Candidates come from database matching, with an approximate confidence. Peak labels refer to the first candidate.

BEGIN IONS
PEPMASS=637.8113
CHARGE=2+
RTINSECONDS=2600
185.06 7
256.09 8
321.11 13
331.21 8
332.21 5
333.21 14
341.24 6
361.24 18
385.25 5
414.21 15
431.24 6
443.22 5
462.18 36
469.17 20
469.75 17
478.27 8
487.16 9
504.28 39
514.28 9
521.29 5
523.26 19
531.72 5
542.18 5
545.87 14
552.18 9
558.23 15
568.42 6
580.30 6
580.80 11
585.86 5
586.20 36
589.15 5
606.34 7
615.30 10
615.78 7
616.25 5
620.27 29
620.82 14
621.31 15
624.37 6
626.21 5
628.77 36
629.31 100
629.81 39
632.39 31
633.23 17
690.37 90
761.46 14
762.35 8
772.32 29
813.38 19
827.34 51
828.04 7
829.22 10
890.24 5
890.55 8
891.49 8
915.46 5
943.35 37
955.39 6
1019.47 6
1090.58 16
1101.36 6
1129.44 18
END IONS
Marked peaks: y3 +GER = 361.24, y4 +T = 462.18, y6 +GI = 632.39, y7 +E = 761.46, y8 +E = 890.55, y9 +E = 1019.47, y10 +A = 1090.58, y10^2 = 545.87, b2 +LA = 185.06, b3 +A = 256.09, b4 +E = 385.25, b5 +E = 514.28, b8 +EGI = 813.38, a6 or y6-NH3 = 615.30, precursor-H2O^2 = 628.77, y6 13C = 633.23, y7 13C = 762.35
Best candidate: LAAEEEGITGER - 99%
Bonds covered: 7 of 11
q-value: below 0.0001
Protein: Transient receptor potential cation channel subfamily M member 2 (AB1Y20_012645, A0AB34IJ05)
Position in protein: 772-783
Stretches of unproven order: L1-A2, G7-I8, G10-R12

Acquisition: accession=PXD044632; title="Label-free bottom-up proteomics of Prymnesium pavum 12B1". Source organism: Prymnesium parvum. The sample: strain: 12B1; material: lyophilized cell pellet; extract: tryptic peptides (urea/SDS lysate). Peptides were generated by digestion with trypsin. MS instrument: Orbitrap Fusion | fragmentation: CID. Fragment tolerance: 0.5 m/z.